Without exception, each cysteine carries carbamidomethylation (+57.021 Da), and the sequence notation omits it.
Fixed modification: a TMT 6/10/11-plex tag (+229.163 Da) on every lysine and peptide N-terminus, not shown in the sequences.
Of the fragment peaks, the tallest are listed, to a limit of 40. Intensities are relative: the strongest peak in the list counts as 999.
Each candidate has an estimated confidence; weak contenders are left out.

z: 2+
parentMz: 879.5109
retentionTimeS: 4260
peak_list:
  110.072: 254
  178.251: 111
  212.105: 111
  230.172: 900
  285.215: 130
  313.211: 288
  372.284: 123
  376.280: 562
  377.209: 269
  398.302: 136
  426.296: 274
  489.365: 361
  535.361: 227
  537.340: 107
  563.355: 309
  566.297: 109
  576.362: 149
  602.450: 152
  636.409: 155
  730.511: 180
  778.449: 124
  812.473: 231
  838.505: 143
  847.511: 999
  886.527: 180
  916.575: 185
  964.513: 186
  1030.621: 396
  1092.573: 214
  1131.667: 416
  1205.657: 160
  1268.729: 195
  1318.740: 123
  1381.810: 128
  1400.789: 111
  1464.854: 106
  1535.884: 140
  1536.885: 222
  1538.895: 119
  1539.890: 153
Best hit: M(ox)LHTNGEQLLK
Reliability: 0.99
Modifications: oxidation on M1; Chemical formula: C71[13C]8H134N18[15N]2O22S; Mass error: +9.2 ppm; Cleavages seen: 9 of 10; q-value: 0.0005; Protein: Beta-lactamase domain protein (Dhaf_0271, B8G0S0); Precursor neutral mass: 1757.007 Da
Labelled peaks:
110.072 → Imm-H
230.172 → whole tag
376.280 → y1
377.209 → b1
426.296 → b2-CH4SO
489.365 → y2
563.355 → b3-CH4SO
602.450 → y3
730.511 → y4
778.449 → b5-CH4SO
847.511 → precursor-CH4SO^2
916.575 → y6
964.513 → b7-CH4SO
1030.621 → y7
1092.573 → b8-CH4SO
1131.667 → y8
1205.657 → b9-CH4SO
1268.729 → y9
1318.740 → b10-CH4SO
1381.810 → y10

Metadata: Biological source: Desulfitobacterium hafniense DCB-2. Sample details: strain: DCB-2; material: cells; extract: OFF-Gel peptide fraction; fraction: 09. The proteins were cleaved with trypsin. The instrument was Orbitrap Fusion Lumos, and the fragmentation method was HCD.